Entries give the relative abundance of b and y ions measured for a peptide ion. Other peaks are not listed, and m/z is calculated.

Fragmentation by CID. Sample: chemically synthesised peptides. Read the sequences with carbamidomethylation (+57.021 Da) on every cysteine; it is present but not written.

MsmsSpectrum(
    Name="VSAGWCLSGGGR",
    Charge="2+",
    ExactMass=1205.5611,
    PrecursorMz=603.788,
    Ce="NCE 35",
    moz=[175.1190, 187.1077, 232.1404, 289.1619, 315.1663, 346.1833, 353.6687, 433.2154, 446.7083, 475.2191, 501.2456, 510.7376, 546.2994, 554.2537, 661.2762, 706.3301, 774.3604, 861.3923, 892.4094, 918.4138, 949.4308, 975.4353, 1020.4680, 1032.4568, 1107.5000],
    y=[2, 3, 2, 5, 6, 24, 1, 47, 9, 8, 26, 58, 37, 34, 8, 100, 13, 6, 24, 4, 39, 2, 20, 2, 4],
    ann=["y1", "b2", "y2", "y3", "b4", "y4", "y7++", "y5", "y8++", "y9++", "b5", "y10++", "y6", "y11++", "b6", "y7", "b7", "b8", "y8", "b9", "y9", "b10", "y10", "b11", "y11"]
)

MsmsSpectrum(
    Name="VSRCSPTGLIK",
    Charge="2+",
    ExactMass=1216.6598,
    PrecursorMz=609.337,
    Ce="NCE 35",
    moz=[260.1969, 295.6394, 343.2088, 373.2809, 423.2003, 430.3024, 438.2364, 479.7424, 503.2395, 516.2869, 531.3501, 536.2844, 559.8030, 590.2715, 628.4028, 715.4349, 788.3719, 845.3934, 875.4655, 958.4775, 1071.5615],
    y=[16, 1, 5, 4, 8, 26, 3, 28, 4, 7, 4, 17, 7, 11, 10, 7, 10, 16, 9, 100, 82],
    ann=["y2", "b5++", "b3", "y3", "b8++", "y4", "y8++", "b9++", "b4", "y9++", "y5", "b10++", "y10++", "b5", "y6", "y7", "b7", "b8", "y8", "b9", "b10"]
)

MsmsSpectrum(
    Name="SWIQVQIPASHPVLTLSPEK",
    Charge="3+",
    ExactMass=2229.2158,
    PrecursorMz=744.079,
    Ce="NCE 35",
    moz=[274.1186, 373.2082, 387.2027, 515.2612, 560.8217, 604.3377, 614.3297, 639.8563, 674.3719, 688.3826, 787.4560, 808.9540, 855.4723, 858.4882, 886.5244, 922.5175, 952.5251, 979.0595, 983.5771, 1042.5624, 1375.7579],
    y=[23, 2, 11, 7, 2, 1, 22, 4, 2, 100, 1, 91, 22, 77, 3, 96, 2, 88, 8, 1, 3],
    ann=["b2", "y3", "b3", "b4", "y10++", "y11++", "b5", "y12++", "y6", "y13++", "y7", "y15++", "b7", "y16++", "y8", "y17++", "b8", "y18++", "y9", "b19++", "y13"]
)